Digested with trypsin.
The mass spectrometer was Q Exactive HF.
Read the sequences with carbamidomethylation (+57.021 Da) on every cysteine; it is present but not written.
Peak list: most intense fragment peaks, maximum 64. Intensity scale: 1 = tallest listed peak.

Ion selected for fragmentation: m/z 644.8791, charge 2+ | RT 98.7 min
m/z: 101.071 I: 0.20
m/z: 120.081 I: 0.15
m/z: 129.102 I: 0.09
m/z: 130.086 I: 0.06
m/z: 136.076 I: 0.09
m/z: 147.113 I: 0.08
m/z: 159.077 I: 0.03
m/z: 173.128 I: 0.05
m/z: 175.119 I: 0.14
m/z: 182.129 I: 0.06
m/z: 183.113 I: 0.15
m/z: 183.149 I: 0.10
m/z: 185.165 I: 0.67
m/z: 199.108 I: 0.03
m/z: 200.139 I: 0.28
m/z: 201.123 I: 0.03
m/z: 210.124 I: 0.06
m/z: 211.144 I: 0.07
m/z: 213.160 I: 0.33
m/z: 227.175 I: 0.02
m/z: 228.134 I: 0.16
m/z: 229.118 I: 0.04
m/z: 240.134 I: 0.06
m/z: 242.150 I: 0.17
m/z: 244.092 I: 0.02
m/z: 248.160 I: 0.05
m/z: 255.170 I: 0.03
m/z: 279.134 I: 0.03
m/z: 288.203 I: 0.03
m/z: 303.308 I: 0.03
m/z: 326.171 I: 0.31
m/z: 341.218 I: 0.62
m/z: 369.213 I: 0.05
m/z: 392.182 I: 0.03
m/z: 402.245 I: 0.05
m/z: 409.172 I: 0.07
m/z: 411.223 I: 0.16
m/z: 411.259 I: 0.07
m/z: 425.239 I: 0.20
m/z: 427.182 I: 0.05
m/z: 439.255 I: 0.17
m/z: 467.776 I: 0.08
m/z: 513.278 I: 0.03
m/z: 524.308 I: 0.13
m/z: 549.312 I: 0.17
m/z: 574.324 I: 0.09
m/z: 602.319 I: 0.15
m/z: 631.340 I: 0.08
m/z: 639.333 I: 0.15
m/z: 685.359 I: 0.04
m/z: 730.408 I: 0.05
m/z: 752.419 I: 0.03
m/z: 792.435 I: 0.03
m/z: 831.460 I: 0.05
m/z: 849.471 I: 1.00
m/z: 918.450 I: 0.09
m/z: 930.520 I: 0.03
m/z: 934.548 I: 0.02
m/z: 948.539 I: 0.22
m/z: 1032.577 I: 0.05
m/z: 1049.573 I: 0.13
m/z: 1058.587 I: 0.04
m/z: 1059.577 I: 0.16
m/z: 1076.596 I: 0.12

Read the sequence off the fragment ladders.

A neutral mass of 1287.744 Da follows from the precursor at m/z 644.8791 with charge 2+.

Here is the y series, read from the C-terminus and starting from water plus a proton (19.018):
y1 147.113: +128.095 = K
y2 248.160: +101.047 = T
y3 411.223: +163.063 = Y
y4 524.308: +113.085 = L/I
y5 639.333: +115.025 = D
y6 752.419: +113.086 = L/I
y7 849.471: +97.052 = P
y8 948.539: +99.068 = V
y9 1076.596: +128.057 = Q
How far from the last y ion to MH+? 212.15 = a gap that could be L/I + V

b ladder, starting at 1.007 for a proton, read from the N-terminus:
b2 213.160: +212.153 = a gap that could be L/I + V
b3 341.218: +128.058 = Q

Partial sequence: <gap 212.153>QVPLDLYTK. Any L could be I.

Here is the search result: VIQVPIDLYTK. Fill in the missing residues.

- VI: calculated 212.152, observed 212.153
Total: 1287.744 Da calculated, 1287.744 Da from the precursor.

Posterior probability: 0.99
Peak labels: [(101.071, "imm. Q"), (129.102, "y1-H2O"), (130.086, "y1-NH3"), (136.076, "imm. Y"), (147.113, "y1"), (183.149, "int PI-CO"), (185.165, "a2"), (200.139, "int QV-CO"), (201.123, "int ID-CO"), (211.144, "int PI"), (213.160, "b2"), (228.134, "int QV"), (229.118, "int ID"), (242.150, "int IQ"), (248.160, "y2"), (326.171, "int PID"), (341.218, "b3"), (392.182, "int DLY"), (411.223, "y3"), (425.239, "y7 2+"), (439.255, "int PIDL"), (524.308, "y4"), (602.319, "int PIDLY"), (639.333, "y5"), (752.419, "y6"), (831.460, "y7-H2O"), (849.471, "y7"), (930.520, "y8-H2O"), (948.539, "y8"), (1058.587, "y9-H2O"), (1059.577, "y9-NH3"), (1076.596, "y9")]